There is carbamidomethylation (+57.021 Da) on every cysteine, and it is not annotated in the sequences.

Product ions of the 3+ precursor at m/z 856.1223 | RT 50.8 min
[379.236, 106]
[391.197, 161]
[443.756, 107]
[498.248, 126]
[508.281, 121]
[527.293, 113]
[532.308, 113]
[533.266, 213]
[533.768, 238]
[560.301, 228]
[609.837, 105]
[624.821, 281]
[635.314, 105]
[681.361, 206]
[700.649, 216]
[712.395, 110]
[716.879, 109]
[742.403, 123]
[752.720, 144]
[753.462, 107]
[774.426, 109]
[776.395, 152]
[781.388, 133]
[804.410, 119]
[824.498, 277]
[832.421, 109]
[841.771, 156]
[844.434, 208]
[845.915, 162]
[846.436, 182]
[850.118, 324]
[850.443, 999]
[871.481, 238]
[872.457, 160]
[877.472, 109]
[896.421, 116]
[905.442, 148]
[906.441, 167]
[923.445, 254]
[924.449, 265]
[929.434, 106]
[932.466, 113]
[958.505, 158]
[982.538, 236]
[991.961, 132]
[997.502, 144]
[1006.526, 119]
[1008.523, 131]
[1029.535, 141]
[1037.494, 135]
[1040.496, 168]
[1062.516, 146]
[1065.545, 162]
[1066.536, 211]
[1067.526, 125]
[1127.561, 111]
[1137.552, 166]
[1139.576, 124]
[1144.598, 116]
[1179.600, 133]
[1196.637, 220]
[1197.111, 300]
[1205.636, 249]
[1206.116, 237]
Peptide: RLQELLAHTSSWEEELAELRR
Assignment confidence: confident
Also possible: nothing close
Formula: C111H180N34O36
Calculated mass: 2565.3299 Da
Share of listed intensity explained: 31%
Bonds covered: 9 of 20
Order taken from the database: L2-E4, H8-W12, L16-A17, E18-R21
Annotated peaks: 379.236 y(6)++; 443.756 y(7)++; 508.281 y(8)++; 1144.598 y(9); 1205.636 y(20)++; 527.293 b(4); 753.462 b(6); 824.498 b(7); 776.395 b(13)++; 905.442 b(15)++; 997.502 b(17)++; 1127.561 y(9)-NH3; 1197.111 y(20)-NH3++; 609.837 b(11)-H2O++; 850.118 parent-H2O+++; 850.443 parent-NH3+++

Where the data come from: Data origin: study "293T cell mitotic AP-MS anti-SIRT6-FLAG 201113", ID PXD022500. organism=Homo sapiens. The peptides result from digestion with trypsin. Spectra from Q Exactive HF, fragmentation method HCD.